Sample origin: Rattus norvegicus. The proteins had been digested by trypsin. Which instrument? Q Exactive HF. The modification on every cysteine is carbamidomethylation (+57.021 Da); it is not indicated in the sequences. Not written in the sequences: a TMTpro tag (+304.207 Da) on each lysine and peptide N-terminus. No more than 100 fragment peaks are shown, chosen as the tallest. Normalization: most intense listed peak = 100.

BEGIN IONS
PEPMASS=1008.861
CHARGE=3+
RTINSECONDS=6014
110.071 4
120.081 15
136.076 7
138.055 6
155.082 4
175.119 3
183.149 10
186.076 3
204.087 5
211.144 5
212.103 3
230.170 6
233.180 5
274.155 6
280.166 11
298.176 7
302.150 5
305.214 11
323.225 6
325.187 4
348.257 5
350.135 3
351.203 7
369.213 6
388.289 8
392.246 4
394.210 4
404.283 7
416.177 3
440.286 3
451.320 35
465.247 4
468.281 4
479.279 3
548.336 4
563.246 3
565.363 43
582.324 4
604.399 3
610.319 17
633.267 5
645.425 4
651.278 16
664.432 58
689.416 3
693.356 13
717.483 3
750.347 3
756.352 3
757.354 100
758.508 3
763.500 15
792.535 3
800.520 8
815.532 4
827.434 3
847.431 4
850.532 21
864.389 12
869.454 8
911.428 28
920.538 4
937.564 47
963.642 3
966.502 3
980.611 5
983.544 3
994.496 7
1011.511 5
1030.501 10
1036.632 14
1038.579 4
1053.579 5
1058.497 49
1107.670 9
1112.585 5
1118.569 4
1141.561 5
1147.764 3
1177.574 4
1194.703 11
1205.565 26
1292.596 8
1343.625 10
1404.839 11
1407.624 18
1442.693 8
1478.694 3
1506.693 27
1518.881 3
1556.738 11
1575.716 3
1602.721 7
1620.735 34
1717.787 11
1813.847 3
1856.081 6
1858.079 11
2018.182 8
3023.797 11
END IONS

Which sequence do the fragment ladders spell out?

Charge 3+ and m/z 1008.861 put the neutral mass of the precursor at 3023.561 Da.

y series from the C-terminal end, starting value H2O + H+ (19.018):
y1 451.320: +432.302 = K(+304.21)
y2 565.363: +114.043 = N
y3 664.432: +99.069 = V
y4 763.500: +99.068 = V
y5 850.532: +87.032 = S
y6 937.564: +87.032 = S
y7 1036.632: +99.068 = V
y8 1107.670: +71.038 = A
y9 1194.703: +87.033 = S
y11 1404.839: +210.136 = perhaps L/I + P (order unknown)
y12 1518.881: +114.042 = N
Subtract the last y ion from the whole peptide (MH+): 1505.69 = unidentified residues

In the b series, reading runs from the N-terminus and begins at a proton (1.007):
b1 392.246: +391.239 = S with the terminal +304.21
b2 479.279: +87.033 = S
b3 610.319: +131.040 = M
b4 757.354: +147.035 = M(+15.99)
b6 911.428: +154.074 = perhaps G + P (order unknown)
b7 1058.497: +147.069 = F
b8 1205.565: +147.068 = F
b9 1292.596: +87.031 = S
b10 1407.624: +115.028 = D
b11 1506.693: +99.069 = V
b12 1620.735: +114.042 = N
b13 1717.787: +97.052 = P

The complement of y 1194.703 lies 113.09 from b 1717.787: L/I

What the steps support is SSMM[Oxidation][gap 154.074]FFSDVNPLSAVSSVVNK; they leave the rest open. Each L may be isoleucine.

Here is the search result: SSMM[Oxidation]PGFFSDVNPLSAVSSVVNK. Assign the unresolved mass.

154.074 Da is PG, whose residues add up to 154.074.
Calculated mass 3023.559 Da; observed 3023.561 Da.

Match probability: 98%
Matched peaks: Imm-F 120.081; int(PG) 155.082; int(PL-CO) 183.149; int(PL) 211.144; int(NP) 212.103; int(PLS-H2O) 280.166; int(PLS) 298.176; int(PGF) 302.150; whole tag 305.214; int(NPL) 325.187; int(FSD) 350.135; int(PLSA) 369.213; b1 392.246; int(SDVN) 416.177; y1 451.320; int(PLSAV) 468.281; b2 479.279; y2-NH3 548.336; y2 565.363; a3 582.324; b3 610.319; int(PGFFSD) 651.278; y3 664.432; b4-CH4SO 693.356; b4 757.354; y4 763.500; b6-CH4SO 847.431; y5 850.532; b6 911.428; y6-NH3 920.538; y6 937.564; b7-CH4SO 994.496; a7 1030.501; y7 1036.632; b7 1058.497; y8 1107.670; b8-CH4SO 1141.561; a8 1177.574; y9 1194.703; b8 1205.565; b9 1292.596; b10-CH4SO 1343.625; y11 1404.839; b10 1407.624; b11-CH4SO 1442.693; a11 1478.694; b11 1506.693; y12 1518.881; b12-CH4SO 1556.738; b12-H2O 1602.721; b12 1620.735; b13 1717.787; b14-NH3 1813.847